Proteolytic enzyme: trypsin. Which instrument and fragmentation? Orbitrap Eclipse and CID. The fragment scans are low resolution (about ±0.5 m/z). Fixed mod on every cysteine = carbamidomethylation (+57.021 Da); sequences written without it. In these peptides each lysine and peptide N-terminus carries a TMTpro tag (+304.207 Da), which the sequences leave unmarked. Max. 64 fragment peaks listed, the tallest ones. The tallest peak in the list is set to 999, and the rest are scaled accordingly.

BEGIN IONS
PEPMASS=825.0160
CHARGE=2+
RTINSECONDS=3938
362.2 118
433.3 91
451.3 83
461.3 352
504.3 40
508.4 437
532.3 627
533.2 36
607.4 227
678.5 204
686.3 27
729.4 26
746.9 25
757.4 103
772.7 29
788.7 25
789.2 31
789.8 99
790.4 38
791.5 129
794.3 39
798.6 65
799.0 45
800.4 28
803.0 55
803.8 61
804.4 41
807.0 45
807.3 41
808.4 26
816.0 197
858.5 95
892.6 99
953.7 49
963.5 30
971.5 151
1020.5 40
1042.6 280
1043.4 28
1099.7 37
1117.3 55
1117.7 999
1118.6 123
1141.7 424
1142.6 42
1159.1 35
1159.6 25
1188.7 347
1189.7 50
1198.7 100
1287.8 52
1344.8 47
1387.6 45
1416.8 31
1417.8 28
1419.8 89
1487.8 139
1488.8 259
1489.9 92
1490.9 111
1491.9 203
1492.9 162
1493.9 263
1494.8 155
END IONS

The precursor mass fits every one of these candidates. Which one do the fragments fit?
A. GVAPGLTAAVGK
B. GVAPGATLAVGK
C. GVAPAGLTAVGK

Best fit: B

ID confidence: 99%
Peak labels: y1 = 451.3, y2 = 508.4, y3 = 607.4, y4 = 678.5, y5 = 791.5, y6 = 892.6, y7 = 963.5, y8 = 1020.5, y9 = 1117.7, y10 = 1188.7, y11 = 1287.8, b1 = 362.2, b2 = 461.3, b3 = 532.3, b5 = 686.3, b6 = 757.4, b7 = 858.5, b8 = 971.5, b9 = 1042.6, b10 = 1141.7, b11 = 1198.7, y9-H2O = 1099.7, b8-H2O = 953.7, a3 = 504.3, a6 = 729.4, a2 or y1-H2O = 433.3, precursor-H2O++ = 816.0, b3 13C = 533.2, y9 13C = 1118.6, b10 13C = 1142.6, y10 13C = 1189.7